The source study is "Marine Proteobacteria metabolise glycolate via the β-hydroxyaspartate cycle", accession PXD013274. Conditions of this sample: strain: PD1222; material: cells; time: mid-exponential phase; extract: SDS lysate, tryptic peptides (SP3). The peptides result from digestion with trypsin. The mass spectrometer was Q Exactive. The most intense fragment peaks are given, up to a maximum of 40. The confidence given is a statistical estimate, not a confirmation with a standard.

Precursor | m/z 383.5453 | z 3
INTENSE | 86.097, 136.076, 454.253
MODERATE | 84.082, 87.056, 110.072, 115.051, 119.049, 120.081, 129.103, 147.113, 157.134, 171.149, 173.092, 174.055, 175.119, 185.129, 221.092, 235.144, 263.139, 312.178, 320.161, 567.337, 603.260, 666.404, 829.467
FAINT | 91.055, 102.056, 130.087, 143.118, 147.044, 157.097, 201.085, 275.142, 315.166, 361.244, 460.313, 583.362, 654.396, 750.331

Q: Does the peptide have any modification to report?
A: No.

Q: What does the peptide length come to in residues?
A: Number of residues: 10.

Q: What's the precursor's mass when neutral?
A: 1147.614 Da, which is the difference m/z − 1.00728 multiplied by 3.

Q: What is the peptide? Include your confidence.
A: YGVYVLAAHR (confidence 99%)

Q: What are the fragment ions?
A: imm L/I = 86.10 | imm H = 110.07 | GV-CO internal = 129.10 | imm Y = 136.08 | GV internal = 157.10 | LA-CO internal = 157.13 | y1+ = 175.12 | LA internal = 185.13 | b2+ = 221.09 | VY-CO internal = 235.14 | VY internal = 263.14 | y2+ = 312.18 | b3+ = 320.16 | y4+ = 454.25 | y5+ = 567.34 | y6+ = 666.40 | y7+ = 829.47

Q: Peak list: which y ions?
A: y1, y2, y4, y5, y6 and y7.

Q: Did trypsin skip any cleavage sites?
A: There are none.

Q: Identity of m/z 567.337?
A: You are looking at y5+ at m/z 567.337, which corresponds to the last 5 residues (LAAHR), charge 1+.